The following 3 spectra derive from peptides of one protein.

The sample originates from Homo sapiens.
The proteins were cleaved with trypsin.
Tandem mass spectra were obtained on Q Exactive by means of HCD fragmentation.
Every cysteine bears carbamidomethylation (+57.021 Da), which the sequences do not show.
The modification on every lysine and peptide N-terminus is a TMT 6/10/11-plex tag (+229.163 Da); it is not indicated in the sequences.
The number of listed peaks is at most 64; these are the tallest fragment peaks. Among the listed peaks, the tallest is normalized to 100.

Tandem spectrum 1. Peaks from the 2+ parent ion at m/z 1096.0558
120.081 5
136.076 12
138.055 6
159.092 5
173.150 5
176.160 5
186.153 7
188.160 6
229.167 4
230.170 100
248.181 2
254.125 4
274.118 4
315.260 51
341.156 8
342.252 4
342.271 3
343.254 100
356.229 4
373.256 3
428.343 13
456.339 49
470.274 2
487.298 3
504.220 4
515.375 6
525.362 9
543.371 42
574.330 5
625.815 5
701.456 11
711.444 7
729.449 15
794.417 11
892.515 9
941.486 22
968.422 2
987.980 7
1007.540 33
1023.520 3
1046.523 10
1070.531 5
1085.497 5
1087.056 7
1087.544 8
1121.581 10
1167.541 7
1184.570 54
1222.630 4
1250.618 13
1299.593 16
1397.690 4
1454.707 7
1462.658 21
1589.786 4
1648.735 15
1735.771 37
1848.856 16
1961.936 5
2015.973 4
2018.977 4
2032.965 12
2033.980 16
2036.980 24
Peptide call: LISWYDNEFGYSNRVV - 0.99
Peak identities: 230.170 = intact tag | 343.254 = b1 | 1184.570 = y10 | 315.260 = a1 | 456.339 = b2 | 543.371 = b3 | 1735.771 = y14 | 1007.540 = b6 | 941.486 = y8 | 1462.658 = y12 | 1299.593 = y11 | 1848.856 = y15 | 1648.735 = y13 | 729.449 = b4 | 428.343 = a2 | 1250.618 = b8 | 136.076 = Imm-Y | 701.456 = a4 | 794.417 = y7 | 1121.581 = b7 | 525.362 = b3-H2O | 892.515 = b5 | 1087.544 = precursor-NH3^2+ | 1087.056 = precursor-H2O^2+ | 1167.541 = y10-NH3 | 1454.707 = b10 | 711.444 = b4-H2O | 987.980 = b14^2+ | 515.375 = a3 | 159.092 = Imm-W | 1070.531 = y9 | 120.081 = Imm-F | 574.330 = y5 | 1397.690 = b9 | 1222.630 = a8 | 356.229 = y3-NH3 | 274.118 = int(SW) | 487.298 = y4 | 373.256 = y3 | 470.274 = y4-NH3

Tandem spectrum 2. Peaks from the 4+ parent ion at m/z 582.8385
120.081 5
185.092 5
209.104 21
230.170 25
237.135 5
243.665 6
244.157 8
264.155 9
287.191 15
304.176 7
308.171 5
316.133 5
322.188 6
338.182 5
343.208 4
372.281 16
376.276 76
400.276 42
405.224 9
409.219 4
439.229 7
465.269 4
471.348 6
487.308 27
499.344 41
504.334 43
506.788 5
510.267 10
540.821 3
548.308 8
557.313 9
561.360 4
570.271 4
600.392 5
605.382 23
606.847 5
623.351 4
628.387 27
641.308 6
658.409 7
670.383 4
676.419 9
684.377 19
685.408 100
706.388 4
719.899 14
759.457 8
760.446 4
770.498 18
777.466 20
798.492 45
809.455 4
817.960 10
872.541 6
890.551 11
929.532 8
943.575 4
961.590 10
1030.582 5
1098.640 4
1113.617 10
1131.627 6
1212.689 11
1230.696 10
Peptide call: GIVEGLMTTVHAITATQK - 0.99
Peak identities: 685.408 = b5 | 376.276 = y1 | 798.492 = b6 | 504.334 = y2 | 400.276 = b2 | 499.344 = b3 | 487.308 = y2-NH3 | 628.387 = b4 | 230.170 = intact tag | 605.382 = y3 | 209.104 = int(HA) | 777.466 = y5 | 684.377 = b11^2+ | 770.498 = a6 | 372.281 = a2 | 287.191 = b1 | 719.899 = b12^2+ | 1212.689 = b10-H2O | 890.551 = y6 | 1230.696 = b10 | 1113.617 = b9-H2O | 961.590 = y7 | 817.960 = b14-H2O^2+ | 676.419 = y4 | 929.532 = b7 | 759.457 = y5-H2O | 244.157 = y2-NH3^2+ | 658.409 = y4-H2O | 439.229 = int(TTVH) | 872.541 = y6-H2O | 471.348 = a3 | 1131.627 = b9 | 322.188 = int(HAI) | 308.171 = int(VHA) | 338.182 = int(TVH) | 600.392 = a4 | 1030.582 = b8 | 237.135 = int(VH) | 1098.640 = y8 | 943.575 = y7-H2O | 760.446 = y5-NH3 | 409.219 = int(TVHA) | 540.821 = y8-H2O^2+

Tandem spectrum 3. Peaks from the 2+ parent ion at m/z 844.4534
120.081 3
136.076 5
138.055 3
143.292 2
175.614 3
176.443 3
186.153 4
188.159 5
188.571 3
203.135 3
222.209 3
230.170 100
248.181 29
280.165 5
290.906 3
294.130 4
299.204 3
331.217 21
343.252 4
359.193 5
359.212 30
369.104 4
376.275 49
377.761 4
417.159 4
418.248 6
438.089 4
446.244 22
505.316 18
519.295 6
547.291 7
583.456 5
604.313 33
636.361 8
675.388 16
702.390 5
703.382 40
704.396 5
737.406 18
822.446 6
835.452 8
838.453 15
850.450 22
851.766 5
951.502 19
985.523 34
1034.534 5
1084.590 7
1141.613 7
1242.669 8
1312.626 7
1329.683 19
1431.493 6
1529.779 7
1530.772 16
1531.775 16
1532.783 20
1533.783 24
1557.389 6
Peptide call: ESTGVFTTMEK - 0.99
Peak identities: 230.170 = intact tag | 376.275 = y1 | 703.382 = b5 | 985.523 = y6 | 604.313 = b4 | 359.212 = b1 | 850.450 = b6 | 446.244 = b2 | 331.217 = a1 | 1329.683 = y10 | 951.502 = b7 | 737.406 = y4 | 505.316 = y2 | 675.388 = a5 | 838.453 = y5 | 636.361 = y3 | 835.452 = precursor-H2O^2+ | 1242.669 = y9 | 1141.613 = y8 | 1084.590 = y7 | 547.291 = b3 | 1312.626 = b10 | 519.295 = a3 | 418.248 = a2 | 1034.534 = b8-H2O | 120.081 = Imm-F

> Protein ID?
Glyceraldehyde-3-phosphate dehydrogenase (GAPDH, P04406).

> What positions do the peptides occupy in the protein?
ESTGVFTTMEK (97-107), GIVEGLMTTVHAITATQK (169-186), LISWYDNEFGYSNRVV (310-325).

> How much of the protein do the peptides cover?
Of the 335 residues in the protein, the peptides cover 45, or 13%.